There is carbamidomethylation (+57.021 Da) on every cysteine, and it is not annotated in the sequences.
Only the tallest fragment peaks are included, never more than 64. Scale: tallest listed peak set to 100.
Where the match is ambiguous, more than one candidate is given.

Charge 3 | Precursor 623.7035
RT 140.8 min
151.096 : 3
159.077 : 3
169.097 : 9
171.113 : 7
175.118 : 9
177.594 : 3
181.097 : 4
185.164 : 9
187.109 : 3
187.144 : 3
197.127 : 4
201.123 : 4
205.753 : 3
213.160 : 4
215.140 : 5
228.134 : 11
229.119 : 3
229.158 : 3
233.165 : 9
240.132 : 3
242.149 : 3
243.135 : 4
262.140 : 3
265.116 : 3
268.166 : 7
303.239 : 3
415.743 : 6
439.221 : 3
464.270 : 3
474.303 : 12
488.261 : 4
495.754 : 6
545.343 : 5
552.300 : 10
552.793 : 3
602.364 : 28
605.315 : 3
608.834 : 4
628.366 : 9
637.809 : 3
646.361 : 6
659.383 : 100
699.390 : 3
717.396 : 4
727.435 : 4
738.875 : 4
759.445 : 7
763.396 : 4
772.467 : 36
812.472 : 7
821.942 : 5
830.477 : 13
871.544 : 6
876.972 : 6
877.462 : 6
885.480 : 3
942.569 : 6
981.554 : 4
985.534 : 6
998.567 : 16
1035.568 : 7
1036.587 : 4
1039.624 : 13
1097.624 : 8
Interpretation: LFGSLGALAPAVLGGASIVR (99%)
Precursor error: +0.2 ppm | Share of listed intensity explained: 68% | Bond coverage: 11 of 19
Fragment ions:
- 159.077: internal-AS
- 169.097: internal-AP
- 171.113: internal-LG
- 175.118: y1+
- 185.164: internal-VL-CO
- 201.123: internal-SL
- 213.160: internal-VL
- 228.134: internal-LGG
- 233.165: a2+
- 240.132: internal-APA
- 242.149: internal-LGA
- 268.166: internal-PAV
- 474.303: y4+
- 545.343: y5+
- 602.364: y6+
- 646.361: b7+
- 659.383: y7+
- 759.445: b8+
- 772.467: y8+
- 812.472: b9-H2O+
- 830.477: b9+
- 871.544: y9+
- 942.569: y10+
- 998.567: b11+
- 1039.624: y11+
- 1097.624: b12+

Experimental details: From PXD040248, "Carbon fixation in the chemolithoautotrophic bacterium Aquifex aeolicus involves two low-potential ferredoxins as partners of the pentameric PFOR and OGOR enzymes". Source organism: Aquifex aeolicus. Sample conditions: strain: VF5; material: cells; medium: SME mineral medium with H2/CO2 and thiosulfate; time: late exponential phase; extract: soluble fraction. Digestion of the proteins employed trypsin. The spectra come from Q Exactive, and fragmentation was by HCD.